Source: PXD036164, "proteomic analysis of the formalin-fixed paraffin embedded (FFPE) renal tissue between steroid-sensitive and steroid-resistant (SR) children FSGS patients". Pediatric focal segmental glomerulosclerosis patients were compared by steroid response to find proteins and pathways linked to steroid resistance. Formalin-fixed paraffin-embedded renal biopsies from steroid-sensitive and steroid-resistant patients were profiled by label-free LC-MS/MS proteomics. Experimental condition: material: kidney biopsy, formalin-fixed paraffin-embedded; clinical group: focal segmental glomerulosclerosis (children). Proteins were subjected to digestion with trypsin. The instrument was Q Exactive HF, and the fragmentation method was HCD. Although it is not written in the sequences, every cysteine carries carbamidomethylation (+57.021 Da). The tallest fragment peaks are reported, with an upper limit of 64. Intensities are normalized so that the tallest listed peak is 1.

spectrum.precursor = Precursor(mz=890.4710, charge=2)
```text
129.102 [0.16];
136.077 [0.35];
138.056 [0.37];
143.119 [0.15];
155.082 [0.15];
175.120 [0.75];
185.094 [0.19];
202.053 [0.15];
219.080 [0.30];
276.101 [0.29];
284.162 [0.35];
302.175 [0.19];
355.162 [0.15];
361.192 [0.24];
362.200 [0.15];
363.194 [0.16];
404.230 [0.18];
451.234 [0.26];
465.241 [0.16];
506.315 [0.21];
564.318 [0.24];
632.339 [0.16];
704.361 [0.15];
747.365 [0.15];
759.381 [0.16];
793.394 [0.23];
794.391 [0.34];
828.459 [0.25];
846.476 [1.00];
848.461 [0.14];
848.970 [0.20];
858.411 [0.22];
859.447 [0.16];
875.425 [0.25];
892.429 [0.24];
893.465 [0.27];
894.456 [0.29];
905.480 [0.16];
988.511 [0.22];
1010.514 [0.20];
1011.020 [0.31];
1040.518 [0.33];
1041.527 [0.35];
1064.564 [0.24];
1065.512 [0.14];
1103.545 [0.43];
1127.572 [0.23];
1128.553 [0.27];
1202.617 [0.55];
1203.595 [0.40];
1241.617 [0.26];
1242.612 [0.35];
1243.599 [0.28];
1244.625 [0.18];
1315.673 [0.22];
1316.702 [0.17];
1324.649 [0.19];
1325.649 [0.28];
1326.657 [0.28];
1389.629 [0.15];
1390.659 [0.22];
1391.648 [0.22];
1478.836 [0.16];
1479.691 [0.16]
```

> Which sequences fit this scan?
TTVYIVDIQDIDSAAR
ID confidence: confident, 99%

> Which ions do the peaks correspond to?
  136.077 immonium Y
  175.120 y1
  185.094 b2-H2O
  284.162 b3-H2O
  302.175 b3
  404.230 y4
  465.241 b4
  632.339 y6
  747.365 y7
  858.411 y8-NH3
  875.425 y8
  988.511 y9
  1103.545 y10
  1202.617 y11
  1244.625 b11-NH3
  1315.673 y12